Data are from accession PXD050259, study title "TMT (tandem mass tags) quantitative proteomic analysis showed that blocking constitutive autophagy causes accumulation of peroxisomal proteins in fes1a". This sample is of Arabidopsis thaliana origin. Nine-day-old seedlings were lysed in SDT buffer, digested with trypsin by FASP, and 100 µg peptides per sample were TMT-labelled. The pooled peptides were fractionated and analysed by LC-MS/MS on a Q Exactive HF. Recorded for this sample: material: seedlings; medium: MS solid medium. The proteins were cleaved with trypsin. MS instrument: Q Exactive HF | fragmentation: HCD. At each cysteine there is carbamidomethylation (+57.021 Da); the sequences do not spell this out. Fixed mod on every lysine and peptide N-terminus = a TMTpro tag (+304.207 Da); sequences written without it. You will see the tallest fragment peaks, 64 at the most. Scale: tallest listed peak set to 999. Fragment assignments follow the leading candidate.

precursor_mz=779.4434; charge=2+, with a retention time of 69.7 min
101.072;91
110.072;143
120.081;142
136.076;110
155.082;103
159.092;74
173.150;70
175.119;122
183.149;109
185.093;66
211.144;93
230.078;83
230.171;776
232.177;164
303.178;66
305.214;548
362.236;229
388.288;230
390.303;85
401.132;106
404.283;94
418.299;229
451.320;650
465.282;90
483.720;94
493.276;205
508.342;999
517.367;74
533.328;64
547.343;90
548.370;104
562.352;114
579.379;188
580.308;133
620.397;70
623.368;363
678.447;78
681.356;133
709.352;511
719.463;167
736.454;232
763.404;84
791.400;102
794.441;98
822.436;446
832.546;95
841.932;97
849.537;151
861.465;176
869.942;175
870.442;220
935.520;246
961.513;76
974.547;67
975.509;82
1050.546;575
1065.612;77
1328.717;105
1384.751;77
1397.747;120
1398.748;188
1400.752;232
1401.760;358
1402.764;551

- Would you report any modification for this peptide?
  The answer is no.

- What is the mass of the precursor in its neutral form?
  The value is 1556.872 Da, the product of (m/z − 1.00728) and 2.

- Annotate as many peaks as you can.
  tag ion	305.214
b1	362.236
y1	451.320
a2	465.282
b2	493.276
y2	508.342
b3	580.308
y3	623.368
a4	681.356
b4	709.352
y4	736.454
a5	794.441
b5	822.436
y5	849.537
b6	935.520
b7	1050.546
y7	1065.612

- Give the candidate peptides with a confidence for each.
  GMSELLDGK (confidence 99%)

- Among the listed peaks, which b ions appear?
  b1, b2, b3, b4, b5, b6 and b7.

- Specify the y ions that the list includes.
  y1, y2, y3, y4, y5 and y7.